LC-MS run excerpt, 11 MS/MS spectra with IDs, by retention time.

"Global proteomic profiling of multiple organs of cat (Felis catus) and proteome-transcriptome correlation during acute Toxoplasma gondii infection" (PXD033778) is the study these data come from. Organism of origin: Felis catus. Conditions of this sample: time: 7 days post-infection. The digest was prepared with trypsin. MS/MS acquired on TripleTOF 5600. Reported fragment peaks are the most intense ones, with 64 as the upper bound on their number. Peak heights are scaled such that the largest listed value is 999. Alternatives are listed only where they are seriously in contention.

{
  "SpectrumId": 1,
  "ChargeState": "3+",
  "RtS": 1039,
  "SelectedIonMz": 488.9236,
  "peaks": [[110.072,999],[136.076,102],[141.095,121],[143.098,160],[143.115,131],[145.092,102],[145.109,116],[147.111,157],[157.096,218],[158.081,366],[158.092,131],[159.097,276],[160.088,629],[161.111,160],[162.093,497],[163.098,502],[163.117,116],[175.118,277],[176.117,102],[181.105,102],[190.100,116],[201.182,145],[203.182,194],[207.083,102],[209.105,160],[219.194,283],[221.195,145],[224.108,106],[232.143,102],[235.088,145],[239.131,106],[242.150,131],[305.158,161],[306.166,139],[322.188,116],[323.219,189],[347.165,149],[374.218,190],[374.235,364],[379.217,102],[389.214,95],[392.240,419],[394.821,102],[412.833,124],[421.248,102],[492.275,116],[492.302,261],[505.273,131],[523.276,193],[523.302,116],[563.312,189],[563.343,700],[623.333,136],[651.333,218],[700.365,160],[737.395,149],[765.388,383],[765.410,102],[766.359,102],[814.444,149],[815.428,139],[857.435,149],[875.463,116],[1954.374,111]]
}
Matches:
- (itraq8)-SMQNHAAVFR: 0.99
Labelled peaks: [(110.07, "H immonium"), (158.09, "y1-NH3"), (175.12, "y1"), (242.15, "int. AAV"), (305.16, "y2-NH3"), (322.19, "y2"), (389.21, "int. AAVF"), (392.24, "b1"), (421.25, "y3"), (492.30, "y4"), (505.27, "b2-H2O"), (523.28, "b2"), (651.33, "b3"), (765.39, "b4"), (814.44, "y7")]

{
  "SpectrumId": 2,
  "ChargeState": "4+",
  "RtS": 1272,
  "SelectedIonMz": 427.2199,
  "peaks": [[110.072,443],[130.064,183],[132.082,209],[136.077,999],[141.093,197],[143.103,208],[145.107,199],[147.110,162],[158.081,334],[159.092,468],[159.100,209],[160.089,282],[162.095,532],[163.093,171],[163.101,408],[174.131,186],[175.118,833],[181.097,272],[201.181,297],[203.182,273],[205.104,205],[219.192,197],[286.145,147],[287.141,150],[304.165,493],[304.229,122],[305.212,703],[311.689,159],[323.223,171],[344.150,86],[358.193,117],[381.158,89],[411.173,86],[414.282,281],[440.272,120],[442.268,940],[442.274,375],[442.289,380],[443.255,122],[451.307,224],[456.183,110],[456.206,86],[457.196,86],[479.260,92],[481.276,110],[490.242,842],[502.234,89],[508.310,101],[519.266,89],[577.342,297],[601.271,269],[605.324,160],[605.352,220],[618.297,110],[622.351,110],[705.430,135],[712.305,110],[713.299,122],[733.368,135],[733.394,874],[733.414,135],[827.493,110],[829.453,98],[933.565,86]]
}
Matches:
- (itraq8)-HYQINQQWER: 0.99
Labelled peaks: [(110.07, "H immonium"), (136.08, "Y immonium"), (159.09, "W immonium"), (175.12, "y1"), (287.14, "y2-NH3"), (304.17, "y2"), (305.21, "cleaved tag"), (358.19, "b3-H2O++"), (414.28, "a1"), (442.27, "b1"), (490.24, "y3"), (577.34, "a2"), (601.27, "y4-NH3"), (605.32, "b2"), (618.30, "y4"), (733.39, "b3"), (829.45, "b4-NH3")]

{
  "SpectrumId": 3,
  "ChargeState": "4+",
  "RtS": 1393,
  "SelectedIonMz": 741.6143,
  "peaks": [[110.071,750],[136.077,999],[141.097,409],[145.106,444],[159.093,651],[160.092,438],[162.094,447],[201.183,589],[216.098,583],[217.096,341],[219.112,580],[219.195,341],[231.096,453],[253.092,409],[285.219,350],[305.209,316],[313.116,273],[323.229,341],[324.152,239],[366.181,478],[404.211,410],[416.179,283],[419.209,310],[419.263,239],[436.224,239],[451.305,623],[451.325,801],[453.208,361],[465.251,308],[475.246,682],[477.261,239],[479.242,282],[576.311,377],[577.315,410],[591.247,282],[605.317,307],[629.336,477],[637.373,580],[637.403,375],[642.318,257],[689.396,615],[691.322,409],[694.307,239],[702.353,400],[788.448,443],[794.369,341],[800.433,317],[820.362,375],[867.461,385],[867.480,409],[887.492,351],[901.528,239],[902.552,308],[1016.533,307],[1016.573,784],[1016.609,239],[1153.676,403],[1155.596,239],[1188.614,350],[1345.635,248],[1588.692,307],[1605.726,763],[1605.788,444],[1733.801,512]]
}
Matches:
- (itraq8)-RQYDTYGSAGSDAGASGQSYWK(itraq8): 0.90
Labelled peaks: [(136.08, "Y immonium"), (159.09, "W immonium"), (216.10, "int. GSA"), (451.33, "y1"), (637.40, "y2"), (702.35, "b10++"), (794.37, "b12-H2O++"), (867.46, "b4"), (887.49, "y4"), (1188.61, "b7"), (1588.69, "b12-NH3"), (1605.73, "b12"), (1733.80, "b14")]

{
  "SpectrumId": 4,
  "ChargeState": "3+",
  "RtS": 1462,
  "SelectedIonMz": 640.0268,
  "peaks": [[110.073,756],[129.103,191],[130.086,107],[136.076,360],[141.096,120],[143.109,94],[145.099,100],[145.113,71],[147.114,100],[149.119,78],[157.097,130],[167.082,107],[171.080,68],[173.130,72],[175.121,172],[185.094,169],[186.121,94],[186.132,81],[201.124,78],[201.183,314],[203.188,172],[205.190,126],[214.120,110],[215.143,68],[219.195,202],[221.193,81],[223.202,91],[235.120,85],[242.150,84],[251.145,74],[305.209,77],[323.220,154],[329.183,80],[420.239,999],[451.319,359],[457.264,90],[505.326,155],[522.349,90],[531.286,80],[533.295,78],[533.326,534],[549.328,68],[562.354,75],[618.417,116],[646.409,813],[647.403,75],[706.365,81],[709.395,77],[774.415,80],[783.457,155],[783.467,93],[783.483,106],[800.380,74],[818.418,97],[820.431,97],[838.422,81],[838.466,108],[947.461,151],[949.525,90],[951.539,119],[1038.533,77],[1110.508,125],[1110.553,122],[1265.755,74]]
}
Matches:
- (itraq8)-DLLHPSLEEEK(itraq8): 0.99
Labelled peaks: [(110.07, "H immonium"), (157.10, "int. PS-CO"), (167.08, "int. PS-H2O"), (173.13, "int. SL-CO"), (185.09, "int. PS"), (201.12, "int. SL"), (235.12, "int. HP"), (420.24, "b1"), (451.32, "y1"), (505.33, "a2"), (533.33, "b2"), (562.35, "y2-H2O"), (618.42, "a3"), (646.41, "b3"), (783.47, "b4"), (820.43, "y4-H2O"), (951.54, "y5")]

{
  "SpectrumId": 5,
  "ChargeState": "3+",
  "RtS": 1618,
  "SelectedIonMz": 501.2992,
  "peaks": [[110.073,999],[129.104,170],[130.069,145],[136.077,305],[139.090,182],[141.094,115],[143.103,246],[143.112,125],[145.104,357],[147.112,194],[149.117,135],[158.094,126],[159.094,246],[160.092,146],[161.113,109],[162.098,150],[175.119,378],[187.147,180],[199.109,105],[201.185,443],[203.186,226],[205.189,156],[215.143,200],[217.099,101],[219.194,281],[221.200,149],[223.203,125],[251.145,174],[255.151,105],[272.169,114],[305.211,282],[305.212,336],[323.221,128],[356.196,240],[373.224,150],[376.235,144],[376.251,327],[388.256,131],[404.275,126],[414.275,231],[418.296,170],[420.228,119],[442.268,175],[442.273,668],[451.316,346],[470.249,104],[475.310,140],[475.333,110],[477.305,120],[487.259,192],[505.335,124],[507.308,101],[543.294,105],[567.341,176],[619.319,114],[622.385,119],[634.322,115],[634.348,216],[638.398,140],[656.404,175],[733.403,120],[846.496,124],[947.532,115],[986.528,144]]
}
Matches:
- (itraq8)-HITLVFNPTR: 0.99
Labelled peaks: [(110.07, "H immonium"), (158.09, "y1-NH3"), (175.12, "y1"), (305.21, "cleaved tag"), (356.20, "y3-NH3"), (373.22, "y3"), (376.24, "b4-H2O++"), (414.28, "a1"), (442.27, "b1"), (487.26, "y4"), (634.32, "y5"), (638.40, "b3-H2O"), (656.40, "b3"), (733.40, "y6"), (846.50, "y7"), (947.53, "y8")]

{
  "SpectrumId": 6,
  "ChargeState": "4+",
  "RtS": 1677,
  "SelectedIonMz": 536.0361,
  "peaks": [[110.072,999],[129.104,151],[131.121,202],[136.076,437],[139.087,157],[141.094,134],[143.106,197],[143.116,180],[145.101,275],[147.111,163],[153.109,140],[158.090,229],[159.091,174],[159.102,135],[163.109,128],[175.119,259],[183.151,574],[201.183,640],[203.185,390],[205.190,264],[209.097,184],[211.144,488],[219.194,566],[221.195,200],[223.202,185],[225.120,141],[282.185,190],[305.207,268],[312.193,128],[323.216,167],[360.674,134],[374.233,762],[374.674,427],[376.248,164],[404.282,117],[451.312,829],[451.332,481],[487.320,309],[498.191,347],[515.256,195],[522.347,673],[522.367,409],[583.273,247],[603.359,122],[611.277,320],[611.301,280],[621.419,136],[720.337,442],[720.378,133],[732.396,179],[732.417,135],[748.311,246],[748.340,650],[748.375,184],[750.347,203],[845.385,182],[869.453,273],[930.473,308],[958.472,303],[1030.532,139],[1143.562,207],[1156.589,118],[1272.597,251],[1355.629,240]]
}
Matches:
- (itraq8)-VNDSERNPNLSC(cam)K(itraq8): 0.90
Labelled peaks: [(404.28, "b1"), (451.31, "y1"), (720.38, "b4")]

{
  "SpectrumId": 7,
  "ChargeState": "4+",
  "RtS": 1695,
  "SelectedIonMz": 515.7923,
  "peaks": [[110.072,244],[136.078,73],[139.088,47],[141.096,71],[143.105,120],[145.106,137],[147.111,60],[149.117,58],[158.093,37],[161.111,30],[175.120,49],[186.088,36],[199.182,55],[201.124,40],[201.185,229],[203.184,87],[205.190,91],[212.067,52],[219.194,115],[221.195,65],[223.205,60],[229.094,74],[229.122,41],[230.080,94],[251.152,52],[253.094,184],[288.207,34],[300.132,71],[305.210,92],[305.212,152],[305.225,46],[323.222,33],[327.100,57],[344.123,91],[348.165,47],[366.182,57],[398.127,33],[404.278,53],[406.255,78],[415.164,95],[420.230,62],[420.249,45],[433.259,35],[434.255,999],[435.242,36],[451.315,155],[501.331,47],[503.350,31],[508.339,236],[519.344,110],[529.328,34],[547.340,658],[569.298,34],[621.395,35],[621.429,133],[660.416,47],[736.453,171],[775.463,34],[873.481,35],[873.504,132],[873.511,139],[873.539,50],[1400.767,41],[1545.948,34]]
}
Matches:
- (itraq8)-ELLDNNAIHDLGK(itraq8): 0.99
Labelled peaks: [(110.07, "H immonium"), (158.09, "int. NA-CO"), (186.09, "int. NA"), (229.09, "int. NN"), (251.15, "int. IH"), (253.09, "int. HD"), (300.13, "int. NNA"), (305.21, "cleaved tag"), (344.12, "int. DNN"), (406.26, "a1"), (434.26, "b1"), (451.32, "y1"), (508.34, "y2"), (519.34, "a2"), (529.33, "y7++"), (547.34, "b2"), (621.43, "y3"), (660.42, "b3"), (736.45, "y4"), (775.46, "b4"), (873.51, "y5"), (1400.77, "y10")]

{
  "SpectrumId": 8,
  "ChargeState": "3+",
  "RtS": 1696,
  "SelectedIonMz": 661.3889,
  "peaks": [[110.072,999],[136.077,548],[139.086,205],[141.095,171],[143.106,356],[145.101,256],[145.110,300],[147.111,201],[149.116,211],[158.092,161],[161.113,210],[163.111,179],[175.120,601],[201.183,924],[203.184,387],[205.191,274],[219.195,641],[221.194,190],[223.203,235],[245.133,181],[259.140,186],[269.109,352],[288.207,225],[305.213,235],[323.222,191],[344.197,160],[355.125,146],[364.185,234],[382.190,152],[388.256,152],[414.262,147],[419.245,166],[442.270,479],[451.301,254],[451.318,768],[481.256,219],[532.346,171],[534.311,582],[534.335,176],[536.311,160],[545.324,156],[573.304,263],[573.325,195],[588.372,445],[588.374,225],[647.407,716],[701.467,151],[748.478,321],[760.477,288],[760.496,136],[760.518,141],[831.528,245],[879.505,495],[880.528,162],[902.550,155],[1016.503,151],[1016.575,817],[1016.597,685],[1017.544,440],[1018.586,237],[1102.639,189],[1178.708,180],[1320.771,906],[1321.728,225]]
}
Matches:
- (itraq8)-TQILAASYELHK(itraq8): 0.99
Labelled peaks: [(110.07, "H immonium"), (136.08, "Y immonium"), (305.21, "cleaved tag"), (451.32, "y1"), (534.31, "b2"), (588.37, "y2"), (647.41, "b3"), (701.47, "y3"), (760.50, "b4"), (831.53, "b5"), (902.55, "b6")]

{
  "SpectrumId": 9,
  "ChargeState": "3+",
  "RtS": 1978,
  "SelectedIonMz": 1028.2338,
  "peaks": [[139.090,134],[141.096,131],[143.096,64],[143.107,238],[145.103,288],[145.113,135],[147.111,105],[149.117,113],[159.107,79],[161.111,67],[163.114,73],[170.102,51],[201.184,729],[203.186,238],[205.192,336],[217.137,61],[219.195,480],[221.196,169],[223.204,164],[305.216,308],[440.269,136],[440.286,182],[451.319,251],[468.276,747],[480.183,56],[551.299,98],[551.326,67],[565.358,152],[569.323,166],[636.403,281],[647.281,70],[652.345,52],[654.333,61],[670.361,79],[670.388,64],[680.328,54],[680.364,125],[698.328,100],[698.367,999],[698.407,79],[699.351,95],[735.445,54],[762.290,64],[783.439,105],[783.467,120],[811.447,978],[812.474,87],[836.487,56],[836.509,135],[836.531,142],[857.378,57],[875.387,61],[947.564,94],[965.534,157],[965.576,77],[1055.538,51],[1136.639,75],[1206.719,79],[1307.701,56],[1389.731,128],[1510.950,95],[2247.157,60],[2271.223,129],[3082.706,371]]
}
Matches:
- (itraq8)-YTELPFGSEEDLK(itraq8)ETVANK(itraq8): 0.99
Labelled peaks: [(440.29, "a1"), (451.32, "y1"), (468.28, "b1"), (565.36, "y2"), (569.32, "b2"), (636.40, "y3"), (670.36, "a3"), (680.36, "b3-H2O"), (698.37, "b3"), (811.45, "b4"), (836.51, "y5"), (947.56, "y6-H2O"), (965.58, "y6"), (1136.64, "y15++"), (1307.70, "b18-H2O++"), (1510.95, "y8"), (2247.16, "b14")]

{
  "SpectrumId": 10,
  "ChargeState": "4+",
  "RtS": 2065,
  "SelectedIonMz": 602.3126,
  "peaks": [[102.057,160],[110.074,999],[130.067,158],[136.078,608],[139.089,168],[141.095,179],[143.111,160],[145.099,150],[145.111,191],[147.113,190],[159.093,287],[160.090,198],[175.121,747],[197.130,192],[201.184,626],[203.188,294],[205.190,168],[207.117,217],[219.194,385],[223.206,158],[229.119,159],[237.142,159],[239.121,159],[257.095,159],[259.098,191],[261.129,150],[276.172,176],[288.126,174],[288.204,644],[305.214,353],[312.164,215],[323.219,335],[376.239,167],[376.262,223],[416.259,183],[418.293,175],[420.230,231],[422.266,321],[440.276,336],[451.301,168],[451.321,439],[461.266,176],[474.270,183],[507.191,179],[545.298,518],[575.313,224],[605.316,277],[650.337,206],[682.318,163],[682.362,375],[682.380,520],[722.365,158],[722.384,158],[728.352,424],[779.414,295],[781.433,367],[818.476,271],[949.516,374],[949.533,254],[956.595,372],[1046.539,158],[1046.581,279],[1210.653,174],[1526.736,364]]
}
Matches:
- (itraq8)-DRLEMPYMDAVVHEIQR: 0.99
Labelled peaks: [(110.07, "H immonium"), (136.08, "Y immonium"), (175.12, "y1"), (305.21, "cleaved tag"), (416.26, "y3"), (507.19, "int. PYMD"), (545.30, "y4"), (605.32, "b7++"), (682.36, "y5"), (728.35, "b9++"), (781.43, "y6"), (818.48, "b4"), (949.52, "b5"), (1046.58, "b6"), (1526.74, "b10")]

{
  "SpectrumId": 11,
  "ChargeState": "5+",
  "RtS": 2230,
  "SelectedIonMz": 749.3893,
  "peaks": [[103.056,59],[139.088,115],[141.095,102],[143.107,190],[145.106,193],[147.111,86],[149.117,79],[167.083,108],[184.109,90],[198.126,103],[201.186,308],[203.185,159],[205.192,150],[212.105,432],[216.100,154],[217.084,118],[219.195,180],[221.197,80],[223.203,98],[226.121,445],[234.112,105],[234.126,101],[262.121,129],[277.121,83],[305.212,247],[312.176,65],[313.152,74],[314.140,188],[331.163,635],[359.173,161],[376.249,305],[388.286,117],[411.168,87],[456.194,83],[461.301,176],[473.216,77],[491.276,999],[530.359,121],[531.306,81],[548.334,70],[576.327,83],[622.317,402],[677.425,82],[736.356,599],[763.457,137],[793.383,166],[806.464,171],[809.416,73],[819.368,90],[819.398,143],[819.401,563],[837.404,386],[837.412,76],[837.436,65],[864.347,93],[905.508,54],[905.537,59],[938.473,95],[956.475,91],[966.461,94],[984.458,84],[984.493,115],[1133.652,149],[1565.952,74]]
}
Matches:
- (itraq8)-ADMNTFPNFNFEDPK(itraq8)FEVIDK(itraq8)PQS: 0.90
Labelled peaks: [(216.10, "y2-H2O"), (217.08, "y2-NH3"), (234.11, "y2"), (277.12, "int. FE"), (305.21, "cleaved tag"), (313.15, "y3-H2O"), (314.14, "y3-NH3"), (331.16, "y3"), (359.17, "int. FPN"), (376.25, "b1"), (473.22, "int. PNFN"), (491.28, "b2"), (530.36, "int. PK(itraq8)"), (548.33, "int. DK(itraq8)"), (622.32, "b3"), (677.43, "int. PK(itraq8)F"), (736.36, "b4"), (763.46, "y4"), (809.42, "a5"), (819.40, "b5-H2O"), (837.40, "b5"), (905.54, "int. PK(itraq8)FEV"), (956.48, "a6"), (966.46, "b6-H2O"), (984.49, "b6")]